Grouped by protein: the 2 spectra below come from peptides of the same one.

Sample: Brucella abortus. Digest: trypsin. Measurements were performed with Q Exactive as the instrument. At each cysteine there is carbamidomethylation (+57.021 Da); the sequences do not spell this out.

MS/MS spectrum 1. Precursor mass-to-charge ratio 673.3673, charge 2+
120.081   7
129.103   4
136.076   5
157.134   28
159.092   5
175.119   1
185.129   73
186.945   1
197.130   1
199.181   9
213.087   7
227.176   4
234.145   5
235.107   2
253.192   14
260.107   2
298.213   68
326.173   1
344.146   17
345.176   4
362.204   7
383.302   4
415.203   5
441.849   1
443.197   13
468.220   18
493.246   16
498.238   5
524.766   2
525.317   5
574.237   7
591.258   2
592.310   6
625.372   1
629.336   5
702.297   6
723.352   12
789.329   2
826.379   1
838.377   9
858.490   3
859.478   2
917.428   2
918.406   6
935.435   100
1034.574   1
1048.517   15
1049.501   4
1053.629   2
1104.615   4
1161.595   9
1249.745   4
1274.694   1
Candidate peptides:
1) ALLLPDMVMQSK (near certain, 99%)
Marked peaks: y8 (935.435) | b2 (185.129) | b3 (298.213) | a2 (157.134) | y8++ (468.220) | y4 (493.246) | y9 (1048.517) | int. PDMV (443.197) | y6 (723.352) | int. LL-CO (199.181) | y7 (838.377) | y10 (1161.595) | y3 (362.204) | int. PDMVM (574.237) | int. PD (213.087) | y5 (592.310) | int. PDMVMQ (702.297) | y8-NH3 (918.406) | y11-NH3++ (629.336) | y2 (234.145) | int. LL (227.176) | y3-NH3 (345.176) | y1-H2O (129.103) | y8-H2O (917.428) | int. MQ (260.107) | y9++ (524.766) | y11 (1274.694) | int. LPD (326.173)

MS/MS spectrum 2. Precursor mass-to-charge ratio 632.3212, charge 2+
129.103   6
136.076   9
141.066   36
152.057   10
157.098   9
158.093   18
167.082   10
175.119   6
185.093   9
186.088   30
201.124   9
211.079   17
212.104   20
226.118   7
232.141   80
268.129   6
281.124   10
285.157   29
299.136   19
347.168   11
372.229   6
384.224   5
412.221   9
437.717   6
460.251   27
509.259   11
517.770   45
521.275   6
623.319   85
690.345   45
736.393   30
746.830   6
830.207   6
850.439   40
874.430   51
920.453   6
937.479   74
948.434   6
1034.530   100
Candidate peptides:
1) GTAPSNLYIN(deam)GR (near certain, 99%)
Marked peaks: y9 (1034.530) | y5 (623.319) | y2 (232.141) | y8 (937.479) | y9++ (517.770) | y7 (850.439) | b2-H2O (141.066) | y6 (736.393) | y4 (460.251) | b3-H2O (212.104) | int. PSN (299.136) | y1-NH3 (158.093) | y3 (347.168) | y9-NH3++ (509.259) | int. PS-H2O (167.082) | int. PSN-H2O (281.124) | int. PS (185.093) | int. PSNL (412.221) | int. PS-CO (157.098) | imm Y (136.076) | y8-NH3 (920.453) | y1 (175.119)

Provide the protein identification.
UTP--glucose-1-phosphate uridylyltransferase (galU, Q57A12).

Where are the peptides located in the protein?
ALLLPDMVMQSK (131-142), GTAPSNLYINGR (199-210).

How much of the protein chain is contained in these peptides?
They cover 8% of the protein, 24 of its 297 residues.